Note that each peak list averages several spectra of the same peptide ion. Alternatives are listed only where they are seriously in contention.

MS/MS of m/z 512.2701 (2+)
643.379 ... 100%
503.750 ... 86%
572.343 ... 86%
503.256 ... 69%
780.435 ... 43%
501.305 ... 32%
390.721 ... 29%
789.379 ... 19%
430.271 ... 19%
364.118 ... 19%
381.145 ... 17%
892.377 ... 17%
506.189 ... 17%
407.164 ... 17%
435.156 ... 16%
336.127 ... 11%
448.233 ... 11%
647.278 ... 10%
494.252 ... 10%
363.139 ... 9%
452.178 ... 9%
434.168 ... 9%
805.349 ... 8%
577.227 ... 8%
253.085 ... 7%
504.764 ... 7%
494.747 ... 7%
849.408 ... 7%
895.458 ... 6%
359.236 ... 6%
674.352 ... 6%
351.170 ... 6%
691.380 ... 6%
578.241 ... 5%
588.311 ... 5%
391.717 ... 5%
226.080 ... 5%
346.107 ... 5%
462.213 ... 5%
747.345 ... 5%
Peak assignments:
226.080  b2-H2O
253.085  internal DH
351.170  internal HAAA
359.236  y3
363.139  b3-H2O
364.118  b3-NH3
381.145  b3
390.721  y8^2+
430.271  y4
434.168  b4-H2O
435.156  b4-NH3
448.233  y9^2+
452.178  b4
501.305  y5
503.256  precursor-H2O^2+
503.750  precursor-NH3^2+
506.189  b5-NH3
572.343  y6
577.227  b6-NH3
643.379  y7
647.278  b7-H2O
780.435  y8
849.408  b9
895.458  y9
Call: QDHAAAAIAR (prob. 99%)
Mods: none
Molecular formula: C42H70N16O14
Share of listed intensity explained: 82%
Bond coverage: 8 of 9

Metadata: The analysed material came from Zea mays. Fragmentation method: CID.